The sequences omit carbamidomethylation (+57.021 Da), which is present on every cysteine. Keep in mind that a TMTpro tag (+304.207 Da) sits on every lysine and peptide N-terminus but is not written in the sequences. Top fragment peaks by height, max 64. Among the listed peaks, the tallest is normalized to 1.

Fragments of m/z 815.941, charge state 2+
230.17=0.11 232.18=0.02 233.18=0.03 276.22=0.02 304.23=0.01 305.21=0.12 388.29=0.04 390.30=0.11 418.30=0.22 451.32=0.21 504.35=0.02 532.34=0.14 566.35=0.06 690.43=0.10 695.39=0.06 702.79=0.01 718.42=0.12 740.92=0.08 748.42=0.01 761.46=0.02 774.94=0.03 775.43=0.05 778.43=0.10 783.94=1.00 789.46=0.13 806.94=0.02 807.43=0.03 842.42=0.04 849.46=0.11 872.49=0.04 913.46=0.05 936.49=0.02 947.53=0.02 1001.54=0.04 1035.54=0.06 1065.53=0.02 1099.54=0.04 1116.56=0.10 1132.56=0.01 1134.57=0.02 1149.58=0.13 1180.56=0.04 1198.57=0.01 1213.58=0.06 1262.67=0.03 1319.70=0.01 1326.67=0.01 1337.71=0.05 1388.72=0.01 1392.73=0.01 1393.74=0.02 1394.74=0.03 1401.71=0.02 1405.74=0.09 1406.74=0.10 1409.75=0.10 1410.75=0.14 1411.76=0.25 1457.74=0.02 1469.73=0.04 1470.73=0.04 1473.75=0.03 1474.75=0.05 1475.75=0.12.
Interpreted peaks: y1 +K 451.32; y2 +D 566.35; y3 +E 695.39; y4 +M[Oxidation] 842.42; y5 +A 913.46; y6 +W 1099.54; y7 +N 1213.58; b1 +I 418.30; b2 +N 532.34; b3 +W 718.42; b4 +A 789.46; b5 +M[Oxidation] 936.49; b6 +E 1065.53; b7 +D 1180.56; y4-CH4SO 778.43; y5-CH4SO 849.46; y6-CH4SO 1035.54; y7-CH4SO 1149.58; b5-CH4SO 872.49; b6-CH4SO 1001.54; b7-CH4SO 1116.56; a1 390.30; a2 504.35; a3 690.43; a4 761.46; prec-CH4SO++ 783.94; prec-H2O++ 806.94; prec-NH3++ 807.43; whole tag 305.21
What it could be:
- INWAM[Oxidation]EDK - 99%
Modifications: oxidation on M5
Backbone bonds with an ion: 7 of 7
Species: Homo sapiens
Order taken from the database: none

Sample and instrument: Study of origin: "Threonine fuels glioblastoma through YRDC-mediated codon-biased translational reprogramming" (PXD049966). The biological source of the sample is Homo sapiens. Conditions of this sample: strain: GSC456; material: glioblastoma stem cells; health: glioblastoma; fraction: 04. The enzyme used for digestion was trypsin. MS instrument: Orbitrap Fusion Lumos | fragmentation: HCD.